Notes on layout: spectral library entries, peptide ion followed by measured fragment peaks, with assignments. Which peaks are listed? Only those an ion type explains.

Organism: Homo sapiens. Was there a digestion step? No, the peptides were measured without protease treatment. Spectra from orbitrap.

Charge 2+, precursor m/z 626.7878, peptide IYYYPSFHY
110.071 30 imm(H)
120.081 15 imm(F)
136.076 100 imm(Y)
182.081 6 y1
185.092 4 PS internal
249.160 41 a2
257.140 4 FH-CO internal
277.155 17 b2
285.135 7 FH internal
299.139 15 YY-CO internal
301.130 5 y2-H2O
314.150 5 PSF-H2O internal
319.140 32 y2
327.134 5 YY internal
332.161 3 PSF internal
348.155 2 YPS internal
372.166 3 SFH internal
466.208 5 y3
469.219 9 PSFH internal
553.240 5 y4
632.283 5 y5-H2O
650.293 33 y5
795.347 2 y6-H2O
813.358 8 y6
976.421 2 y7
Confidence in the match: almost certain

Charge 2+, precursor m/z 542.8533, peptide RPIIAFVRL
112.087 7 imm(R-NH3)
120.081 98 imm(F)
132.102 8 y1
237.135 4 b2-NH3
477.306 5 b8(2+)
551.366 9 b5
605.377 9 y5
670.441 6 a6
681.406 6 b6-NH3
698.434 17 b6
718.461 15 y6
769.508 8 a7
797.504 9 b7
831.545 8 y7
928.598 32 y8
1084.699 100 p
Confidence in the match: almost certain